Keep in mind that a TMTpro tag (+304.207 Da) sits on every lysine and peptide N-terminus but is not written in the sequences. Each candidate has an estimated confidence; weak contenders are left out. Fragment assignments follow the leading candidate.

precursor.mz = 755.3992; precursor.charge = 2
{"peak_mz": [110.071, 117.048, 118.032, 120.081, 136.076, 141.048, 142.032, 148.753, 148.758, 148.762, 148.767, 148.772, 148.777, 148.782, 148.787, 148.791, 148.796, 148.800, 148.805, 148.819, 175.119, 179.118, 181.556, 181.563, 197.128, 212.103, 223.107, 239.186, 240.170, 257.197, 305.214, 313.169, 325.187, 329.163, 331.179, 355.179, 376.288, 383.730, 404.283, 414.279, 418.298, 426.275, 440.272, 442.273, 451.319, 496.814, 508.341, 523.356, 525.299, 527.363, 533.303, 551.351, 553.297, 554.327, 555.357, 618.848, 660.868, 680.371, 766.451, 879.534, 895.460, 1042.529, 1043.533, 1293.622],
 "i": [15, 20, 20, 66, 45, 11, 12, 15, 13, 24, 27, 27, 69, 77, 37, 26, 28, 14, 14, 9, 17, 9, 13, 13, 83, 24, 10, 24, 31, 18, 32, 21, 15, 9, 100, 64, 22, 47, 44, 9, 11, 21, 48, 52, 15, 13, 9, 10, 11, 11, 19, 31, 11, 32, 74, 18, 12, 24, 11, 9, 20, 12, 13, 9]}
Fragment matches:
y1 +R	175.119
y5	533.303
y6 +F	680.371
y8 +SQ	895.460
y9 +F	1042.529
immonium F	120.081
immonium Y	136.076
tag ion	305.214
y9 isotope	1043.533
Sequence: YFSQFGTVTR
Chance of being right: 60%
Runners-up: none found
Measured neutral mass: 1508.784 Da

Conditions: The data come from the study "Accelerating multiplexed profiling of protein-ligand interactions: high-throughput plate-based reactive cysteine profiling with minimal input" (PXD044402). The sample under study is from Homo sapiens. Sample conditions: strain: HEK293T; material: cell lysate; extract: DBIA-labelled cysteine peptides, streptavidin enrichment. Cleavage enzyme: trypsin. Instrument and fragmentation method: Orbitrap Eclipse, HCD.